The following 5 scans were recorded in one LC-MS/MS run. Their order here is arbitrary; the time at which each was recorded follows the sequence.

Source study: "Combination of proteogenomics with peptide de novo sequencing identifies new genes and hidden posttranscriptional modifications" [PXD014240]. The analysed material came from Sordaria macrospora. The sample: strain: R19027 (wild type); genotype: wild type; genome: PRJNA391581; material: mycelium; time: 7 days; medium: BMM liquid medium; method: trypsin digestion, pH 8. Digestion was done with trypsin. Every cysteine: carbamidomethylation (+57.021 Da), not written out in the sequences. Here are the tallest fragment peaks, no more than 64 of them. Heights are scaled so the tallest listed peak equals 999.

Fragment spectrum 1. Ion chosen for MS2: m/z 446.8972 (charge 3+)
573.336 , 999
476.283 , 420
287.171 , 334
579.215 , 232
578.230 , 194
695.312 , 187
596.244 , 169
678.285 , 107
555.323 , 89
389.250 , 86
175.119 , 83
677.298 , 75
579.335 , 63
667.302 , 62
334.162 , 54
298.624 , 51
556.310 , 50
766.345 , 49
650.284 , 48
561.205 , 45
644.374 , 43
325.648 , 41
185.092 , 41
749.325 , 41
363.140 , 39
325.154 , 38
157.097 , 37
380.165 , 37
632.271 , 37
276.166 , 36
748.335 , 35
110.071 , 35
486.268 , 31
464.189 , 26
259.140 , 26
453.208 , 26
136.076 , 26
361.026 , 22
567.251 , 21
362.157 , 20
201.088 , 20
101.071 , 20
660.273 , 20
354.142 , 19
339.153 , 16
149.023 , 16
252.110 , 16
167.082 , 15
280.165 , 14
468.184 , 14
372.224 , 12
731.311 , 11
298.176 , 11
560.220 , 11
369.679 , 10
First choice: QNHTDVAPSLTR (prob. 99%)
Assignments:
573.336 , 999 y5+
476.283 , 420 y4+
287.171 , 334 y5++
579.215 , 232 b5-NH3+
578.230 , 194 b5-H2O+
695.312 , 187 b6+
596.244 , 169 b5+
678.285 , 107 b6-NH3+
555.323 , 89 y5-H2O+
389.250 , 86 y3+
175.119 , 83 y1+
677.298 , 75 b6-H2O+
579.335 , 63 unknown
667.302 , 62 unknown
334.162 , 54 unknown
298.624 , 51 b5++
556.310 , 50 y5-NH3+
766.345 , 49 b7+
650.284 , 48 unknown
561.205 , 45 unknown
644.374 , 43 y6+
325.648 , 41 unknown
185.092 , 41 int. PS
749.325 , 41 b7-NH3+
363.140 , 39 b3-NH3+
325.154 , 38 unknown
157.097 , 37 int. PS-CO
380.165 , 37 b3+
632.271 , 37 unknown
276.166 , 36 y2+
748.335 , 35 b7-H2O+
110.071 , 35 imm H
486.268 , 31 unknown
464.189 , 26 b4-NH3+
259.140 , 26 y2-NH3+
453.208 , 26 int. HTDV
136.076 , 26 unknown
361.026 , 22 unknown
567.251 , 21 unknown
362.157 , 20 b3-H2O+
201.088 , 20 unknown
101.071 , 20 a1+
660.273 , 20 unknown
354.142 , 19 int. HTD
339.153 , 16 b6-H2O++
149.023 , 16 unknown
252.110 , 16 int. NH
167.082 , 15 int. PS-H2O
280.165 , 14 int. PSL-H2O
468.184 , 14 int. NHTD
372.224 , 12 y7++
731.311 , 11 unknown
298.176 , 11 int. PSL
560.220 , 11 unknown
369.679 , 10 unknown
Retention time: 13.4 min

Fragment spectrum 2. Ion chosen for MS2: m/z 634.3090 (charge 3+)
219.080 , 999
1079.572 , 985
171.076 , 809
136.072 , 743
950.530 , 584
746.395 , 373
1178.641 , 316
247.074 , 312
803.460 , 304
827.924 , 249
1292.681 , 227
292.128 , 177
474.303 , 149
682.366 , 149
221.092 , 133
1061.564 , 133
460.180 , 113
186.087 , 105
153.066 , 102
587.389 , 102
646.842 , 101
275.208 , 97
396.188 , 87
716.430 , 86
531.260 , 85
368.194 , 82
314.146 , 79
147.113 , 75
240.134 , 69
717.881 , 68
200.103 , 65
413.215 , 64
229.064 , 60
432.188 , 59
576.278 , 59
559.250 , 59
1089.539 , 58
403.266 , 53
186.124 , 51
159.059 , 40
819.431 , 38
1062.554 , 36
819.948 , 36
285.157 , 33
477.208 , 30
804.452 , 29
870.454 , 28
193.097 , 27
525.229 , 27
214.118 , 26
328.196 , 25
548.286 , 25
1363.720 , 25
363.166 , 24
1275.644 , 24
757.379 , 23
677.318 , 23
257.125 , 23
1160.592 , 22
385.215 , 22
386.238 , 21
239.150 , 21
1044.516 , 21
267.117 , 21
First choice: DMYGAANVEFSELAQKK (prob. 99%)
Assignments:
219.080 , 999 a2+
1079.572 , 985 y9+
171.076 , 809 unknown
136.072 , 743 unknown
950.530 , 584 y8+
746.395 , 373 y14++
1178.641 , 316 y10+
247.074 , 312 b2+
803.460 , 304 y7+
827.924 , 249 y15++
1292.681 , 227 y11+
292.128 , 177 int. YGA
474.303 , 149 y4+
682.366 , 149 y12++
221.092 , 133 int. YG
1061.564 , 133 y9-H2O+
460.180 , 113 unknown
186.087 , 105 int. AN
153.066 , 102 unknown
587.389 , 102 y5+
646.842 , 101 y11++
275.208 , 97 y2+
396.188 , 87 unknown
716.430 , 86 y6+
531.260 , 85 unknown
368.194 , 82 unknown
314.146 , 79 int. GAAN
147.113 , 75 y1+
240.134 , 69 unknown
717.881 , 68 y13++
200.103 , 65 int. AQ
413.215 , 64 unknown
229.064 , 60 b2-H2O+
432.188 , 59 unknown
576.278 , 59 unknown
559.250 , 59 unknown
1089.539 , 58 unknown
403.266 , 53 y3+
186.124 , 51 int. NV-CO
159.059 , 40 unknown
819.431 , 38 unknown
1062.554 , 36 y9-NH3+
819.948 , 36 unknown
285.157 , 33 int. ANV
477.208 , 30 unknown
804.452 , 29 unknown
870.454 , 28 unknown
193.097 , 27 int. YG-CO
525.229 , 27 unknown
214.118 , 26 int. NV
328.196 , 25 int. AQK
548.286 , 25 unknown
1363.720 , 25 y12+
363.166 , 24 int. YGAA
1275.644 , 24 unknown
757.379 , 23 unknown
677.318 , 23 unknown
257.125 , 23 int. AAN
1160.592 , 22 unknown
385.215 , 22 unknown
386.238 , 21 y3-NH3+
239.150 , 21 unknown
1044.516 , 21 unknown
267.117 , 21 unknown
Retention time: 56.1 min

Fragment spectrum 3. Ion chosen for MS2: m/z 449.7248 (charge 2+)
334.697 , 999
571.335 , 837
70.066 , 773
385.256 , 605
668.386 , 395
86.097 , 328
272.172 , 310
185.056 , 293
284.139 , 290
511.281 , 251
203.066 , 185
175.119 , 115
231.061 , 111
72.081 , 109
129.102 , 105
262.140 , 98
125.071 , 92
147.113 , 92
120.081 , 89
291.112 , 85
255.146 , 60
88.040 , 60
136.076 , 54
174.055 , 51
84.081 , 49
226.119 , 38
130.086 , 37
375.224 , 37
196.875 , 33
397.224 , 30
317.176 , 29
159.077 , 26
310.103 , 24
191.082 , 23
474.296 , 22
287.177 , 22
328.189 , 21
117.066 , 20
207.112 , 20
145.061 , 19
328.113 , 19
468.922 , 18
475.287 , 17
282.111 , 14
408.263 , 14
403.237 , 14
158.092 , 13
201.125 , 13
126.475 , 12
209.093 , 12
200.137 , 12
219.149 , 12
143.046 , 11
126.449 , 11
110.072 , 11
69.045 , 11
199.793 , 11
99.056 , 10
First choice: DDPWLPR (prob. 99%)
Assignments:
334.697 , 999 y5++
571.335 , 837 y4+
70.066 , 773 imm P
385.256 , 605 y3+
668.386 , 395 y5+
86.097 , 328 imm L/I
272.172 , 310 y2+
185.056 , 293 unknown
284.139 , 290 int. PW
511.281 , 251 unknown
203.066 , 185 a2+
175.119 , 115 y1+
231.061 , 111 b2+
72.081 , 109 unknown
129.102 , 105 unknown
262.140 , 98 unknown
125.071 , 92 unknown
147.113 , 92 unknown
120.081 , 89 unknown
291.112 , 85 unknown
255.146 , 60 y2-NH3+
88.040 , 60 a1+
136.076 , 54 unknown
174.055 , 51 unknown
84.081 , 49 unknown
226.119 , 38 unknown
130.086 , 37 unknown
375.224 , 37 unknown
196.875 , 33 unknown
397.224 , 30 int. PWL
317.176 , 29 unknown
159.077 , 26 unknown
310.103 , 24 b3-H2O+
191.082 , 23 unknown
474.296 , 22 unknown
287.177 , 22 unknown
328.189 , 21 unknown
117.066 , 20 unknown
207.112 , 20 unknown
145.061 , 19 unknown
328.113 , 19 b3+
468.922 , 18 unknown
475.287 , 17 unknown
282.111 , 14 unknown
408.263 , 14 unknown
403.237 , 14 unknown
158.092 , 13 y1-NH3+
201.125 , 13 unknown
126.475 , 12 unknown
209.093 , 12 unknown
200.137 , 12 unknown
219.149 , 12 unknown
143.046 , 11 unknown
126.449 , 11 unknown
110.072 , 11 unknown
69.045 , 11 unknown
199.793 , 11 unknown
99.056 , 10 unknown
Retention time: 46.9 min

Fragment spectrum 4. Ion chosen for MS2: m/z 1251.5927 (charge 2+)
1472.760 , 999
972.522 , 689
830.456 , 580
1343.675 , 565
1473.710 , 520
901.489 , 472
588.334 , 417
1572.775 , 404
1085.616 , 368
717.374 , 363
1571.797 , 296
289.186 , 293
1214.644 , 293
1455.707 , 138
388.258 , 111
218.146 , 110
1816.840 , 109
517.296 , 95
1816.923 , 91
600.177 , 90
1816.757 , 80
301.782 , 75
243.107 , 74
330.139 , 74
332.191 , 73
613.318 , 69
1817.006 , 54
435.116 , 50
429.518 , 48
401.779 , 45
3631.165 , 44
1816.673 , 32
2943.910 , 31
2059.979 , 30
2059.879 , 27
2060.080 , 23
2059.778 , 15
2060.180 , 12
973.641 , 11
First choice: ISNQDEDEVEEELAALEAEVAAK (prob. 99%)
Assignments:
1472.760 , 999 y14+
972.522 , 689 y10+
830.456 , 580 y8+
1343.675 , 565 unknown
1473.710 , 520 unknown
901.489 , 472 y9+
588.334 , 417 y6+
1572.775 , 404 unknown
1085.616 , 368 y11+
717.374 , 363 y7+
1571.797 , 296 y15+
289.186 , 293 y3+
1214.644 , 293 y12+
1455.707 , 138 y14-NH3+
388.258 , 111 y4+
218.146 , 110 y2+
1816.840 , 109 unknown
517.296 , 95 y5+
1816.923 , 91 unknown
600.177 , 90 unknown
1816.757 , 80 unknown
301.782 , 75 unknown
243.107 , 74 int. NQ
330.139 , 74 int. SNQ
332.191 , 73 unknown
613.318 , 69 unknown
1817.006 , 54 unknown
435.116 , 50 unknown
429.518 , 48 unknown
401.779 , 45 unknown
3631.165 , 44 unknown
1816.673 , 32 unknown
2943.910 , 31 unknown
2059.979 , 30 y19+
2059.879 , 27 unknown
2060.080 , 23 unknown
2059.778 , 15 unknown
2060.180 , 12 unknown
973.641 , 11 unknown
Retention time: 99.1 min

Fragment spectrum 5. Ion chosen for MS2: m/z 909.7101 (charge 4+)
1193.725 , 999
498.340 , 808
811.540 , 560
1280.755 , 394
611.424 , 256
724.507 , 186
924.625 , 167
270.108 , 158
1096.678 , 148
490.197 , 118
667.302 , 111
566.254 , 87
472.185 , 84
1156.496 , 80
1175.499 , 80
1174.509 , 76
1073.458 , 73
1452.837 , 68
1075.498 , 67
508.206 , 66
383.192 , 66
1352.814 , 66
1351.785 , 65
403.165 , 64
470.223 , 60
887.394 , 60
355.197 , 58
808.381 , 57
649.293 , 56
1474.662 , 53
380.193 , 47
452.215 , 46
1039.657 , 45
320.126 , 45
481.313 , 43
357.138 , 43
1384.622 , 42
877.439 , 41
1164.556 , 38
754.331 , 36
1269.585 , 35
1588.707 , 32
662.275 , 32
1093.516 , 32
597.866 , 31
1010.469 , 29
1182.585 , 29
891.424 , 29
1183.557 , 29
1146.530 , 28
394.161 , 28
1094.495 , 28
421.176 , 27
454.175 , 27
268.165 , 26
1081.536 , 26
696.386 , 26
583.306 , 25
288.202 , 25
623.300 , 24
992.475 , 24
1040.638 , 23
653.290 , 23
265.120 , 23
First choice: AM(+15.99)TTSPGPQGETPLGFTYETTTASPGDISLIPILR (prob. 99%)
Assignments:
1193.725 , 999 y11+
498.340 , 808 y4+
811.540 , 560 y7+
1280.755 , 394 y12+
611.424 , 256 y5+
724.507 , 186 y6+
924.625 , 167 y8+
270.108 , 158 int. PGD
1096.678 , 148 y10+
490.197 , 118 b5-H2O+
667.302 , 111 unknown
566.254 , 87 int. PGPQGE
472.185 , 84 unknown
1156.496 , 80 b12-H2O+
1175.499 , 80 unknown
1174.509 , 76 b12+
1073.458 , 73 b11+
1452.837 , 68 y14+
1075.498 , 67 unknown
508.206 , 66 b5+
383.192 , 66 int. PGDI
1352.814 , 66 unknown
1351.785 , 65 y13+
403.165 , 64 b4-H2O+
470.223 , 60 int. PGDIS
887.394 , 60 b9+
355.197 , 58 unknown
808.381 , 57 unknown
649.293 , 56 unknown
1474.662 , 53 unknown
380.193 , 47 int. PGPQ
452.215 , 46 unknown
1039.657 , 45 y9+
320.126 , 45 b3+
481.313 , 43 y4-NH3+
357.138 , 43 int. SPGD
1384.622 , 42 b14+
877.439 , 41 unknown
1164.556 , 38 unknown
754.331 , 36 unknown
1269.585 , 35 unknown
1588.707 , 32 b16+
662.275 , 32 b7+
1093.516 , 32 unknown
597.866 , 31 unknown
1010.469 , 29 unknown
1182.585 , 29 unknown
891.424 , 29 unknown
1183.557 , 29 unknown
1146.530 , 28 unknown
394.161 , 28 int. TYE
1094.495 , 28 unknown
421.176 , 27 b4+
454.175 , 27 unknown
268.165 , 26 int. PLG
1081.536 , 26 unknown
696.386 , 26 unknown
583.306 , 25 int. PGDISL
288.202 , 25 y2+
623.300 , 24 unknown
992.475 , 24 unknown
1040.638 , 23 unknown
653.290 , 23 unknown
265.120 , 23 int. TY
Retention time: 104.5 min